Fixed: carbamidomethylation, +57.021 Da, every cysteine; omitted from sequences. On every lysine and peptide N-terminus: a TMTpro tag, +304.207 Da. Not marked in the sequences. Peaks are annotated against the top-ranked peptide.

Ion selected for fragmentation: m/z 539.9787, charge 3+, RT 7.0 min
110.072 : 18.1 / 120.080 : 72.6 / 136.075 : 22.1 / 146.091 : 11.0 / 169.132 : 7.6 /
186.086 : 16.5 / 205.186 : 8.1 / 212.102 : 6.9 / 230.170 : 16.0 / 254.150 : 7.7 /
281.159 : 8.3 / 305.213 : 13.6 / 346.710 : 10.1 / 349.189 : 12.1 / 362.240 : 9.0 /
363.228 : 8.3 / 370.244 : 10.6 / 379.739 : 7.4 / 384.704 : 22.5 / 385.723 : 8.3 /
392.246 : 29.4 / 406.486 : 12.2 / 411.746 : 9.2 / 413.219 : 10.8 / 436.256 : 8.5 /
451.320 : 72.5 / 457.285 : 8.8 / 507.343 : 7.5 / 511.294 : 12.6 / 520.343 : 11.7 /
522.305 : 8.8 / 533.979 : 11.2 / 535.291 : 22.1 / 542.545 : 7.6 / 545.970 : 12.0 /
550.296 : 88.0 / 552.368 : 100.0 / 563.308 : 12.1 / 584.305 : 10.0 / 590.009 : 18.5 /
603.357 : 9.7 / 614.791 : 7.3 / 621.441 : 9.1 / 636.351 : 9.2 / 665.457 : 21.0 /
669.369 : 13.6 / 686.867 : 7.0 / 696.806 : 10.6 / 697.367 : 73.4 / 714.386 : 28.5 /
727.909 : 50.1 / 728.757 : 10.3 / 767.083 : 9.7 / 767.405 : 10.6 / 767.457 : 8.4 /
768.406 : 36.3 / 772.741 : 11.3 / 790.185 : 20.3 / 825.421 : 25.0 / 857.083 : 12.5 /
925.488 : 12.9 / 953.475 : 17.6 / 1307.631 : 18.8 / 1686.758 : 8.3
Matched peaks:
y2+ 552.368
b3+ 550.296
b4+ 697.367
immonium F 120.080
y1+ 451.320
b5+ 768.406
b6+ 825.421
y3+ 665.457
b7+ 953.475
GQ internal 186.086
a4+ 669.369
cleaved tag 305.213
a7+ 925.488
p-H2O+++ 533.979
b1+ 362.240
a3+ 522.305
Assignment: GGMFAGQLTK (very high, 99%)
Modified residues: only the fixed ones | Elemental formula: C60[13C]14H122N14[15N]4O19S | Mass error: -3.9 ppm | Intensity explained: 49% | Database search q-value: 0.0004 | From protein: Lysophosphatidic acid phosphatase type 6 (ACP6, Q9NPH0) | Organism: Homo sapiens | Precursor neutral mass: 1616.914 Da | Residues whose order the peaks leave open: G2-M3

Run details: The sample under study is from Homo sapiens. Sample conditions: run type: fraction series; material: spinal cord tissue; extract: high-pH reversed-phase peptide fraction; fraction: 23. Proteolytic enzyme: trypsin. Fragmentation: HCD; instrument: Orbitrap Astral.